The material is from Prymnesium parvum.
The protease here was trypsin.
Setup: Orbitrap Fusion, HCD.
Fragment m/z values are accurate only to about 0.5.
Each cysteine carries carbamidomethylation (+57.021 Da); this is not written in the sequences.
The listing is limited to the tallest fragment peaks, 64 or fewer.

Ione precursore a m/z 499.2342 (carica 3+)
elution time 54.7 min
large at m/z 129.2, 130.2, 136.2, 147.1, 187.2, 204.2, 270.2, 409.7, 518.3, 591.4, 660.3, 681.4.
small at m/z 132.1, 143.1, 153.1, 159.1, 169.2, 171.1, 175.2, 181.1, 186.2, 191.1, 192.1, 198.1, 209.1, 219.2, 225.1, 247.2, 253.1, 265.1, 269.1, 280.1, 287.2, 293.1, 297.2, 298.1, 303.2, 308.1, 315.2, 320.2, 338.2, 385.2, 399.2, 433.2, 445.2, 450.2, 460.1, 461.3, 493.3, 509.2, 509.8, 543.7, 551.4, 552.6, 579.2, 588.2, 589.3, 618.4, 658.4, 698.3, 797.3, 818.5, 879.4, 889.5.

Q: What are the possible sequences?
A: QWYEAHYGSAVGK (99%)

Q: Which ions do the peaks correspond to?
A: {"147.1": "y1", "204.2": "y2", "303.2": "y3", "461.3": "y5", "681.4": "y7", "818.5": "y8", "409.7": "y8++", "889.5": "y9", "445.2": "y9++", "591.4": "y11++", "315.2": "b2", "129.2": "y1-H2O", "589.3": "b4-H2O", "660.3": "b5-H2O", "797.3": "b6-H2O", "399.2": "b6-H2O++", "588.2": "b10-H2O++", "287.2": "a2", "450.2": "a3", "579.2": "a4", "297.2": "b2-H2O or y9+++", "518.3": "y6 or b8++", "493.3": "prec-H2O+++", "136.2": "Imm-Y", "159.1": "Imm-W"}